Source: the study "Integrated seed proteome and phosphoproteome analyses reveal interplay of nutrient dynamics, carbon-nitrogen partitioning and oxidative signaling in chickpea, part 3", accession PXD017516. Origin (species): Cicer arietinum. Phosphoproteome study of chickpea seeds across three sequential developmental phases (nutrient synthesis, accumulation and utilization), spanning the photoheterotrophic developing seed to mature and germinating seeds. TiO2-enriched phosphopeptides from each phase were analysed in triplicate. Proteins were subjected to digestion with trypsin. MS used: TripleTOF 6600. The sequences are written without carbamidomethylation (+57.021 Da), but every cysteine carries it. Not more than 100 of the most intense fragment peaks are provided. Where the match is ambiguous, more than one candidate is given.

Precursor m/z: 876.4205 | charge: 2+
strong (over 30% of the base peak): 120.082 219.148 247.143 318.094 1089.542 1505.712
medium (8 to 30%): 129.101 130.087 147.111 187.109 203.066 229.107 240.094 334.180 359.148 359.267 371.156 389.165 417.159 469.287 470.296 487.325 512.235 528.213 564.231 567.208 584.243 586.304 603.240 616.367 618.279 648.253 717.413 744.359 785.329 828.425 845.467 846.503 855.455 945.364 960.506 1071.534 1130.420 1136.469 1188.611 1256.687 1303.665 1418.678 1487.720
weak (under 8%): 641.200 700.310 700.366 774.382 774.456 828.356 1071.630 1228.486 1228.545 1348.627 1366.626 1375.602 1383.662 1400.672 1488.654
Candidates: {"FVSDDVEDQTEQVLK": 0.99}
PTMs: none; Chemical formula: C75H118N18O30; Calculated monoisotopic mass: 1750.8261 Da; Mass error: +0.2 ppm; Explained intensity: 71%; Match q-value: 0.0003; Organism: Cicer arietinum
Matched peaks: 219.148 = a2; 120.082 = imm(F); 1089.542 = y9; 247.143 = b2; 1505.712 = y13; 318.094 = SDD internal; 1188.611 = y10; 616.367 = y5; 960.506 = y8; 187.109 = VS internal; 845.467 = y7; 203.066 = SD internal; 334.180 = b3; 359.267 = y3; 417.159 = VSDD internal; 470.296 = y4-NH3; 487.325 = y4; 564.231 = b5; 717.413 = y6; 129.101 = y1-H2O; 130.087 = y1-NH3; 147.111 = y1; 586.304 = y10-NH3(2+); 744.359 = y13-H2O(2+); 1071.534 = y9-H2O; 1136.469 = b10; 1418.678 = y12; 1488.654 = y13-NH3; 1400.672 = y12-H2O